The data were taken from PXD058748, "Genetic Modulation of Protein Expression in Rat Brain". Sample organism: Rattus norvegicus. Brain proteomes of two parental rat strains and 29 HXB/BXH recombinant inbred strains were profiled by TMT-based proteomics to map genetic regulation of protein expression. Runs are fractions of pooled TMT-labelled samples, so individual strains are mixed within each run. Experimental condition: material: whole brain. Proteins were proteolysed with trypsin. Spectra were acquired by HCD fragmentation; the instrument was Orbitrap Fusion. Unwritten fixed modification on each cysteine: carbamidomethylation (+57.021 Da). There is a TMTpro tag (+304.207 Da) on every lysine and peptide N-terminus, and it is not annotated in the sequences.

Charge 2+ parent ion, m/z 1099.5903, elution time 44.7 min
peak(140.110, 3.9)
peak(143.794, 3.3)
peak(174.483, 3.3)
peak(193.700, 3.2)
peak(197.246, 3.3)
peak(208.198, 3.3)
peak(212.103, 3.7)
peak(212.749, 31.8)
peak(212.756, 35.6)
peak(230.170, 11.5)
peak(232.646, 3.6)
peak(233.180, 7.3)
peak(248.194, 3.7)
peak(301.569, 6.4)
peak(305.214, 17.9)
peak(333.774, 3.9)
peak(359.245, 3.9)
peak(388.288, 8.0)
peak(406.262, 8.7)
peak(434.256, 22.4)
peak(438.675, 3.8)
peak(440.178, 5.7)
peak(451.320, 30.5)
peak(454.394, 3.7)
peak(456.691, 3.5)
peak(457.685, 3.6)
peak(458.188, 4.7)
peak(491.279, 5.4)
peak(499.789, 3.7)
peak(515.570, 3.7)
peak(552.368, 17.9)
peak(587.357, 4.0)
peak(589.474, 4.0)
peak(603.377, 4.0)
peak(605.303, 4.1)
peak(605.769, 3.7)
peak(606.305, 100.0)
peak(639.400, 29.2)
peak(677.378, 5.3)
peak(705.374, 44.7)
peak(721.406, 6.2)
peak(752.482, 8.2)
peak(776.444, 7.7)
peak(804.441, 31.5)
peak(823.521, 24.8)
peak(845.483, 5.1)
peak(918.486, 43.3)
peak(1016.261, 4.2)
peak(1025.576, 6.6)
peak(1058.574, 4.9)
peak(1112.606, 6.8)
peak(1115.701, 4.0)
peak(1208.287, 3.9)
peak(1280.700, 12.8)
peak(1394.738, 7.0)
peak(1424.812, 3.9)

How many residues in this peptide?
Peptide length = 16 residues.

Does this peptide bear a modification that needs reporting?
No, there is none to report.

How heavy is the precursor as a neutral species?
Computed: 2197.166 Da. Method: (m/z − 1.00728) × 2.

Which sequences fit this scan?
1. EGDVVNPASSDALSTK (99%)

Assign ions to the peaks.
[(606.305, "b3"), (705.374, "b4"), (918.486, "b6"), (804.441, "b5"), (451.320, "y1"), (639.400, "y3"), (823.521, "y5"), (434.256, "b1"), (552.368, "y2"), (305.214, "intact tag"), (1280.700, "y10"), (406.262, "a1"), (752.482, "y4"), (776.444, "a5"), (1394.738, "y11"), (1112.606, "y8"), (1025.576, "y7"), (491.279, "b2"), (677.378, "a4"), (458.188, "internal PASSD"), (212.103, "internal NP")]

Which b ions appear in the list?
b1, b2, b3, b4, b5 and b6.

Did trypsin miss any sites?
Zero.

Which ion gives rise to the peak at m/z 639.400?
Ion: y3. m/z: 639.400. Corresponds to the last 3 residues (STK), charge 1+.